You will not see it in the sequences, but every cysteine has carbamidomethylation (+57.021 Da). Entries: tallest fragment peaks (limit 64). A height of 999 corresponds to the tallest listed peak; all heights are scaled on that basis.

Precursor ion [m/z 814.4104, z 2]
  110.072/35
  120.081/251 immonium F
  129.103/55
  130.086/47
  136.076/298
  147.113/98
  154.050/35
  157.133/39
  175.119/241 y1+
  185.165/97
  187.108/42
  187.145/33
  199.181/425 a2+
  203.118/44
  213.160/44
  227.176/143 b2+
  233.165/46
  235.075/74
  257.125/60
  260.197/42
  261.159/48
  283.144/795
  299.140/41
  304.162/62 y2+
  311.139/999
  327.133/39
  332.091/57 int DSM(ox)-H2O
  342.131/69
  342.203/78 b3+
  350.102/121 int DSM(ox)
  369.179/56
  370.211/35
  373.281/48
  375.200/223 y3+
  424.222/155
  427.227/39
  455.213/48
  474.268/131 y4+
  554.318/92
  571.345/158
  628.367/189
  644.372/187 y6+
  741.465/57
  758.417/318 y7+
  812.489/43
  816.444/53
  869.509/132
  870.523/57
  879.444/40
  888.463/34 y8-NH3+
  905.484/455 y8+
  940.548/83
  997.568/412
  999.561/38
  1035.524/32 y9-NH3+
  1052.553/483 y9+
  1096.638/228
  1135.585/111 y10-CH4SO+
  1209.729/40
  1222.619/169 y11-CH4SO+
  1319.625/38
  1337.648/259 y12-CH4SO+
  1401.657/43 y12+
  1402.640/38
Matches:
1. LLDSM(ox)FFNGLVAER [firm]
Mods: oxidation on M5
Molecular formula: C73H114N18O22S
Calculated monoisotopic mass: 1626.8076 Da
Mass error: -0.8 ppm
Intensity explained: 43%
Cleavages seen: 10 of 13
Measured neutral mass: 1626.806 Da
Stretches of unproven order: S4-M5, G9-L10

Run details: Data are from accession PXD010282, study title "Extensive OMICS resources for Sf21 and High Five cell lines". The study covers Spodoptera frugiperda and Trichoplusia ni. Sample details: strain: Sf21; material: cells; extract: tryptic peptides, high pH reversed-phase prefractionated; method: MaxQuant Andromeda peak list, HCD FTMS. Protease used: trypsin. Processing: isotope clusters collapsed and converted to charge 1; other peaks left as measured.